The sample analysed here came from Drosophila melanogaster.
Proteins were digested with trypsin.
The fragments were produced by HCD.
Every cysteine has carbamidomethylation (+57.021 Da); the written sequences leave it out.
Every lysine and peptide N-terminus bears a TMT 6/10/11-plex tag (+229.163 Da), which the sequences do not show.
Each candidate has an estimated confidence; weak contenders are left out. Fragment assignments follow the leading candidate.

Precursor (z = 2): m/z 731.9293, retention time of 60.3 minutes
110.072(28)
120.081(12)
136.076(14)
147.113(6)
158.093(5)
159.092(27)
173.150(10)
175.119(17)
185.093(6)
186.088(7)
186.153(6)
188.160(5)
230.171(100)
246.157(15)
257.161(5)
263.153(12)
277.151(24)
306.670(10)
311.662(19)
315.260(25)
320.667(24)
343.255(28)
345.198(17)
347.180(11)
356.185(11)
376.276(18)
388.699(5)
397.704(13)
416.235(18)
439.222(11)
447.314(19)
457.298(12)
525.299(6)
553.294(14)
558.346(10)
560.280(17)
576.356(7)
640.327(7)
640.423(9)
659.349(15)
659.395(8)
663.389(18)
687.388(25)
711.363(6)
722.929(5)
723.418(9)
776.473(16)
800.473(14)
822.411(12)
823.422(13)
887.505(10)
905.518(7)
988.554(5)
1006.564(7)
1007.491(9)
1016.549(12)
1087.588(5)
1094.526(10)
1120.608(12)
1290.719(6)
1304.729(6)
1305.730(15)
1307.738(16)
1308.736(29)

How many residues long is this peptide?
Residue count: 9.

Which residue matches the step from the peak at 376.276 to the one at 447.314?
A residue mass of 71.037, that of alanine (A), matches the observed gap of 71.038.

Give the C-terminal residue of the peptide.
Residue: lysine (K).

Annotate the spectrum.
230.171	cleaved tag
315.260	a1+
343.255	b1+
376.276	y1+
447.314	y2+
457.298	b2+
558.346	b3+
576.356	y3+
659.395	a4+
663.389	y4+
687.388	b4+
722.929	p-H2O++
723.418	p-NH3++
776.473	y5+
800.473	b5+
887.505	b6+
905.518	y6+
988.554	y7-H2O+
1006.564	y7+
1016.549	b7+
1087.588	b8+
1120.608	y8+

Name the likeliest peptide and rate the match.
LNTELSEAK (prob. 0.99)

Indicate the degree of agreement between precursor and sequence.
A theoretical m/z of 731.9295 puts the error at -0.3 ppm.

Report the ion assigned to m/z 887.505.
Peak at m/z 887.505, assigned b6+: the first 6 residues (LNTELS), charge 1+.

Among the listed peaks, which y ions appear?
y1, y2, y3, y4, y5, y6, y7 and y8.